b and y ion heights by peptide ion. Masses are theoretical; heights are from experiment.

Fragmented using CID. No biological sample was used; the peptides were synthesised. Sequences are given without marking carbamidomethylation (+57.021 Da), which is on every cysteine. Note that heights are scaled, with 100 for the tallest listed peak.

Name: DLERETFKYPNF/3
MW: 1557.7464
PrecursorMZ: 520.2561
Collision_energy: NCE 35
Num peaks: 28
166.086 4 y1
229.118 3 b2
280.129 1 y2
322.156 1 b5^2
372.680 5 b6^2
377.182 1 y3
408.208 1 y6^2
446.214 2 b7^2
458.732 1 y7^2
510.261 1 b8^2
514.262 1 b4
523.253 1 y8^2
540.245 1 y4
591.793 4 b9^2
601.304 1 y9^2
640.320 2 b10^2
643.305 1 b5
665.825 17 y10^2
668.340 2 y5
697.341 100 b11^2
722.367 1 y11^2
744.352 1 b6
815.409 2 y6
891.421 1 b7
916.456 1 y7
1019.516 1 b8
1045.499 1 y8
1182.579 1 b9

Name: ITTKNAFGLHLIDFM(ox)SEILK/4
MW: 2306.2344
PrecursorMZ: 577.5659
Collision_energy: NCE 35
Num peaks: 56
187.144 1 y3^2
215.139 3 b2
260.197 3 y2
295.181 3 y5^2
315.184 1 b6^2
316.187 1 b3
361.870 1 b10^3
368.699 6 y6^2
373.281 6 y3
388.719 3 b7^2
399.564 2 b11^3
437.259 2 b12^3
442.233 39 y7^2
444.282 1 b4
454.576 1 y11^3
473.771 1 b9^2
492.271 1 y12^3
499.747 5 y8^2
502.324 5 y4
511.278 1 y13^3
524.624 4 b14^3
542.301 4 b10^2
556.289 2 y9^2
558.325 3 b5
560.301 5 y14^3
583.980 1 y15^3
589.356 49 y5
598.843 4 b11^2
602.647 3 b16^3
612.831 1 y10^2
621.994 1 y16^3
629.362 2 b6
645.661 2 b17^3
655.385 13 b12^2
664.692 1 y17^3
681.360 1 y11^2
683.356 7 b18^3
698.375 39 y18^3
712.898 100 b13^2
732.057 20 y19^3
736.391 17 y6
766.413 16 y13^2
776.430 1 b7
786.433 75 b14^2
833.452 1 b8
839.947 3 y14^2
859.950 10 b15^2
875.466 1 y15^2
883.459 2 y7
946.536 1 b9
967.988 8 b17^2
998.486 2 y8
1024.530 7 b18^2
1083.595 1 b10
1111.570 1 y9
1224.654 1 y10

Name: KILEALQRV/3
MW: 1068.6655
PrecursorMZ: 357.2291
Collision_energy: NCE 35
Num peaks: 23
118.086 1 y1
178.139 1 b3^2
201.627 5 y3^2
242.186 3 b2
242.660 3 b4^2
258.169 18 y4^2
274.187 6 y2
278.179 4 b5^2
293.687 8 y5^2
334.721 34 b6^2
358.208 1 y6^2
398.750 5 b7^2
402.246 100 y3
414.751 1 y7^2
471.293 1 y8^2
476.801 5 b8^2
484.313 12 b4
515.330 10 y4
555.350 55 b5
586.367 3 y5
668.434 3 b6
715.410 1 y6
796.493 1 b7